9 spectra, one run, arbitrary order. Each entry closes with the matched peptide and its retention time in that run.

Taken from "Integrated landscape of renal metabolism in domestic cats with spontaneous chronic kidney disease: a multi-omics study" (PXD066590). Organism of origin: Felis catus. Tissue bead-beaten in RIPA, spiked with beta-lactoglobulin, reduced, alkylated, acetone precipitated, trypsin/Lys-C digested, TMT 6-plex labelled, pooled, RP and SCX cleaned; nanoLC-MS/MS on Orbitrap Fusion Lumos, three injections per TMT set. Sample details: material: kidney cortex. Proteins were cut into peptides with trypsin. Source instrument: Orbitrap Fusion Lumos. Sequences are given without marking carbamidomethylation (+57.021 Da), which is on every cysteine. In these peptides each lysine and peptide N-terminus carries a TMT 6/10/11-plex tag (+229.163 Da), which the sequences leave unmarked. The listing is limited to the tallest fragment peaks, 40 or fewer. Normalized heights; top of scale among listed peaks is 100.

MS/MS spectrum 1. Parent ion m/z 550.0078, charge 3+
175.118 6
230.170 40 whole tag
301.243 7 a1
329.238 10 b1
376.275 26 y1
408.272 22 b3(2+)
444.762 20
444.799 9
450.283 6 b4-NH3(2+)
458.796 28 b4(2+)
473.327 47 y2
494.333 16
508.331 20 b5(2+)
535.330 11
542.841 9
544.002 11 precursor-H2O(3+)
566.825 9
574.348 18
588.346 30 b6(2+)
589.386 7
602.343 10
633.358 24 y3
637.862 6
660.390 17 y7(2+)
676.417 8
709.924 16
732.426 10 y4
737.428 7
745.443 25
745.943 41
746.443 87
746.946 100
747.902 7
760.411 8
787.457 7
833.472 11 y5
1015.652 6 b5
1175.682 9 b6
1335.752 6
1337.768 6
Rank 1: VKETVCPK
Match confidence: 99%
Recorded at 29.1 min

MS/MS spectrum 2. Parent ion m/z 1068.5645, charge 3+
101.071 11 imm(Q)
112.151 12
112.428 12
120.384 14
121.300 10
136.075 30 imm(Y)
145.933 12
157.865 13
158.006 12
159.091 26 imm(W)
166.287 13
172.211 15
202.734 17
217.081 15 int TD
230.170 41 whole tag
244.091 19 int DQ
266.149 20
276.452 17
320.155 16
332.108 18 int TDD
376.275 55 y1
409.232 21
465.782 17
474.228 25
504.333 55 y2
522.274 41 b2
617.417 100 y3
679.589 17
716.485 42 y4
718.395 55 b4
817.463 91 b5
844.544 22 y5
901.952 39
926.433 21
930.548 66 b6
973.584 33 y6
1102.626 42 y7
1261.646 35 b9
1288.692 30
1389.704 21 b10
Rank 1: YEPVVLTDDQVDQALWEEQVLQK
Match confidence: 99%
Recorded at 153.6 min

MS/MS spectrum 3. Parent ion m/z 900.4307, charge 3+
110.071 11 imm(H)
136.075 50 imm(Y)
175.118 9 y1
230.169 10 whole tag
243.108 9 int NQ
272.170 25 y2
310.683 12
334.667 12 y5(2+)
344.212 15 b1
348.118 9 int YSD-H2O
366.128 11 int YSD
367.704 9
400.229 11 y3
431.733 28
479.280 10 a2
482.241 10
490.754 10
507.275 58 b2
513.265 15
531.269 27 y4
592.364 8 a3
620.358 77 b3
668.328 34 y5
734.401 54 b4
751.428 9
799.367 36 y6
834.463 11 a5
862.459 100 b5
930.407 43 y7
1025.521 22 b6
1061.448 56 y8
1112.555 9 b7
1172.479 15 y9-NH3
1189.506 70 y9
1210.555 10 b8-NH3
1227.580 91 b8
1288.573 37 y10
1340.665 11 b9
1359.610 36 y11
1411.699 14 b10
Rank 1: NYINQYSDIAVQMMMHMQPR
Match confidence: 99%
Recorded at 150.2 min

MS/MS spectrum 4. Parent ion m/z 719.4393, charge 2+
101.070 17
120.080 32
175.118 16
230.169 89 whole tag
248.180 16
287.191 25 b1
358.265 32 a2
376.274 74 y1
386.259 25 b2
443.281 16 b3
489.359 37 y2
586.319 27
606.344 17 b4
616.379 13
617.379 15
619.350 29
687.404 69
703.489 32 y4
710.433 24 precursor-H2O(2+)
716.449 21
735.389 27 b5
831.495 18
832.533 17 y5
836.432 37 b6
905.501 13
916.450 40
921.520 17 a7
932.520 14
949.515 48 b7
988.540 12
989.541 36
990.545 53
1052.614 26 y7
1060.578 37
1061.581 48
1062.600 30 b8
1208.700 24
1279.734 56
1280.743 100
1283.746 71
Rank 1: GVGYETILK
Match confidence: 99%
Recorded at 97.2 min

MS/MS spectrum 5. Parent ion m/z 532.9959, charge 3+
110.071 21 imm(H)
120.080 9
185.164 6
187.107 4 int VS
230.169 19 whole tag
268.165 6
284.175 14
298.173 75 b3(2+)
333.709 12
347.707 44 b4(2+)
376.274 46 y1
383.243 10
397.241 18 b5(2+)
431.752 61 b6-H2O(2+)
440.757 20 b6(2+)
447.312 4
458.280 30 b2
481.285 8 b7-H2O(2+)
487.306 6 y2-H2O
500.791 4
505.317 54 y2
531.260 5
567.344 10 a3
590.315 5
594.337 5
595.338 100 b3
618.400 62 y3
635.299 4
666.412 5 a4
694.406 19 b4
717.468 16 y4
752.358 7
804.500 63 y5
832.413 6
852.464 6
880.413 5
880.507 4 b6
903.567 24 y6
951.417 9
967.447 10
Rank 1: VEHVVSVLEK
Match confidence: 99%
Recorded at 81.1 min

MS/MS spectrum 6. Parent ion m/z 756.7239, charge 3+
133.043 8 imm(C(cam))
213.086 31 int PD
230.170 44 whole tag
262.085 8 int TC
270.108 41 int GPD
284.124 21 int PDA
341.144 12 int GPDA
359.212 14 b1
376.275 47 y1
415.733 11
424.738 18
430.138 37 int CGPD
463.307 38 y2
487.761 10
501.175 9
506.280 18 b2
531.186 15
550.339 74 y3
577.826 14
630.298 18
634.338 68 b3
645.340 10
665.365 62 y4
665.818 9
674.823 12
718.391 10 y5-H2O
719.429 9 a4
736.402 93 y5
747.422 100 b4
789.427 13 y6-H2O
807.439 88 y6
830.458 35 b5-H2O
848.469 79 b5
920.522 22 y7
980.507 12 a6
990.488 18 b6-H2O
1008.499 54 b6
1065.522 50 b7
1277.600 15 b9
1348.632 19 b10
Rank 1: EFQITCGPDALAADSSK
Match confidence: 99%
Recorded at 119.7 min

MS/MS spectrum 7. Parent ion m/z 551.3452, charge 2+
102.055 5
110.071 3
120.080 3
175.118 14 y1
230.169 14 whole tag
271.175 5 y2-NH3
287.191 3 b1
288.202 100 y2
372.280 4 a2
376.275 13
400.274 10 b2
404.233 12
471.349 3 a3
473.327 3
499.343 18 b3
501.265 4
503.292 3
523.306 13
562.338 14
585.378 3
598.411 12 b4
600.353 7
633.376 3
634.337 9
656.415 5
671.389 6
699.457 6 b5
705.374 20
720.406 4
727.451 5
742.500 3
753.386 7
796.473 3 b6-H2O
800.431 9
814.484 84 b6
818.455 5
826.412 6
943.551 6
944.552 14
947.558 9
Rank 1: GLVVTDLR
Match confidence: 99%
Recorded at 74.7 min

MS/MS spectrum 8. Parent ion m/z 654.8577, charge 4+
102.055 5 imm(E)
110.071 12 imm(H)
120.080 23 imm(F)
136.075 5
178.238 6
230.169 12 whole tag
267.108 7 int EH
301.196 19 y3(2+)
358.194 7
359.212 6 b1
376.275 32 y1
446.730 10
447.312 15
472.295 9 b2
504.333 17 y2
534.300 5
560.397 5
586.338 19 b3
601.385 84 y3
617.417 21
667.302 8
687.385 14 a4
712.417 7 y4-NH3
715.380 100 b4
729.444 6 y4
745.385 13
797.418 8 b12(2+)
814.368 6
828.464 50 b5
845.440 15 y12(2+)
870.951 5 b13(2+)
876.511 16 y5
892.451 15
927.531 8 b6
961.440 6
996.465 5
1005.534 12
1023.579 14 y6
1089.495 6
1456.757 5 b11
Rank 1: ELNELVSAIEEHFFQPQK
Match confidence: 99%
Recorded at 159.6 min

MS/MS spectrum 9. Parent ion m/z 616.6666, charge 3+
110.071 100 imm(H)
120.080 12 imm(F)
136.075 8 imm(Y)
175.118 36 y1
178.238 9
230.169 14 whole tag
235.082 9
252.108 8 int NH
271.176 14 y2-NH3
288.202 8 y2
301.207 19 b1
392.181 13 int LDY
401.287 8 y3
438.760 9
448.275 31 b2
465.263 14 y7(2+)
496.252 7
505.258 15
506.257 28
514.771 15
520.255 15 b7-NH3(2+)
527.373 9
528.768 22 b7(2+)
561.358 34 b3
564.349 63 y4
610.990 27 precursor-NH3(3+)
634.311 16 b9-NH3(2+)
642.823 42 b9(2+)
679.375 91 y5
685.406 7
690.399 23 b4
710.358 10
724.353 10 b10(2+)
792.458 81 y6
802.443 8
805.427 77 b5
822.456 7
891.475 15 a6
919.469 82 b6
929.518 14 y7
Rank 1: AFLEDNHLDYIIR
Match confidence: 99%
Recorded at 123.2 min